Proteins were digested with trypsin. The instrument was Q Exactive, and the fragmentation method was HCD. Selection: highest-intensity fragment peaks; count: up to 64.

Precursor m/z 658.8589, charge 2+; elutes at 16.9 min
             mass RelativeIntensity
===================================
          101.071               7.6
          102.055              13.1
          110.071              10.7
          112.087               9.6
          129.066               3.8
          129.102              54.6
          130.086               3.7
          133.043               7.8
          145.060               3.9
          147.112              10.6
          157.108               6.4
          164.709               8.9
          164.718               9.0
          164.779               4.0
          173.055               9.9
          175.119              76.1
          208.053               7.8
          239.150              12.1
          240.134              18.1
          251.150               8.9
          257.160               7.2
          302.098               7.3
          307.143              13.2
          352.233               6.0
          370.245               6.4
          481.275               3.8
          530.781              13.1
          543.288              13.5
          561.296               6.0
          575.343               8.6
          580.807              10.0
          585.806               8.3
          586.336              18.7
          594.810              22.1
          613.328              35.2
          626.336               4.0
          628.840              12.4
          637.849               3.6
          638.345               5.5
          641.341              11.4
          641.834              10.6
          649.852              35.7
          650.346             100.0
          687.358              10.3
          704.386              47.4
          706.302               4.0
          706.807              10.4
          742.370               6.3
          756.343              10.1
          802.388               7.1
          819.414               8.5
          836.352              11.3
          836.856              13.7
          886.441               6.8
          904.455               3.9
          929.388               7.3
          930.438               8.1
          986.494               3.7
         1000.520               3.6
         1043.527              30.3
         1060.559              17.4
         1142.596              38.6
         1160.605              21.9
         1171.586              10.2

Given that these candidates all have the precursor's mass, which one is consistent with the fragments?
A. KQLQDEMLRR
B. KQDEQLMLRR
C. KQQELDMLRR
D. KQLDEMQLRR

Answer A: KQLQDEMLRR. How many b and y ions does each candidate match? 13 for A, 9 for B, 9 for C and 8 for D.

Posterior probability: 0.99
Annotation: 175.119: y1 | 575.343: y4 | 704.386: y5 | 819.414: y6 | 1060.559: y8 | 530.781: y8++ | 594.810: y9++ | 257.160: b2 | 370.245: b3 | 613.328: b5 | 742.370: b6 | 986.494: b8 | 1142.596: b9 | 157.108: y1-H2O | 687.358: y5-NH3 | 802.388: y6-NH3 | 930.438: y7-NH3 | 1043.527: y8-NH3 | 1171.586: y9-NH3 | 585.806: y9-H2O++ | 239.150: b2-H2O | 240.134: b2-NH3 | 352.233: b3-H2O | 481.275: b4-NH3 | 649.852: parent-H2O++ | 650.346: parent-NH3++ | 101.071: imm. Q | 102.055: imm. E | 112.087: imm. R-NH3